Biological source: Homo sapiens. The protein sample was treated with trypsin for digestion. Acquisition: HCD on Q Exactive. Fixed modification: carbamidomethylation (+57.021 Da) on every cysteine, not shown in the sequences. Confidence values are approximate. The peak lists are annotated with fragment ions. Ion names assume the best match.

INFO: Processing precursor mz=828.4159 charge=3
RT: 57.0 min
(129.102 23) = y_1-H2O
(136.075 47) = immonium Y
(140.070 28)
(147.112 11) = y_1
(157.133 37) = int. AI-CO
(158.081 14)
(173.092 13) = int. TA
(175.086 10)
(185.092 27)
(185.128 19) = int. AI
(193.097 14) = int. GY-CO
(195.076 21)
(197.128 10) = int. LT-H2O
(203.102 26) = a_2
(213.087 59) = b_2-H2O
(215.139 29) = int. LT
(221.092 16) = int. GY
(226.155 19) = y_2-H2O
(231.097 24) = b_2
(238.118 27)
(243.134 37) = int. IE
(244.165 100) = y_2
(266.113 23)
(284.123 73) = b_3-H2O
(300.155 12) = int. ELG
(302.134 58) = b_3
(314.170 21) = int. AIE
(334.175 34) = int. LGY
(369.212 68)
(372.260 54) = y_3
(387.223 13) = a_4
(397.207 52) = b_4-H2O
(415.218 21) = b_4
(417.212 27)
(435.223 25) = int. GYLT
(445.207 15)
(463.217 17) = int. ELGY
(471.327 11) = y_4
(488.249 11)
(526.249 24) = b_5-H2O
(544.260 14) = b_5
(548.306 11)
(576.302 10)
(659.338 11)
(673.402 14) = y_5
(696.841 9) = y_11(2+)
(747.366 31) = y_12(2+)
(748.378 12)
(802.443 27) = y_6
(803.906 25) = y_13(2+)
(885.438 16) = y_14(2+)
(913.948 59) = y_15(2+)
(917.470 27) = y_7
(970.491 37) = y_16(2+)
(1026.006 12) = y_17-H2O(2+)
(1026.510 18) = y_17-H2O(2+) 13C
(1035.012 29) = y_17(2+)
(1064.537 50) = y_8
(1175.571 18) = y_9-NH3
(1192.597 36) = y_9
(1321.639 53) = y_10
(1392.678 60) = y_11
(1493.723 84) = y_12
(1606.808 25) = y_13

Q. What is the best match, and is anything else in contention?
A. ETAIELGYLTAEQFDEW[Oxidation]VKPK (probable)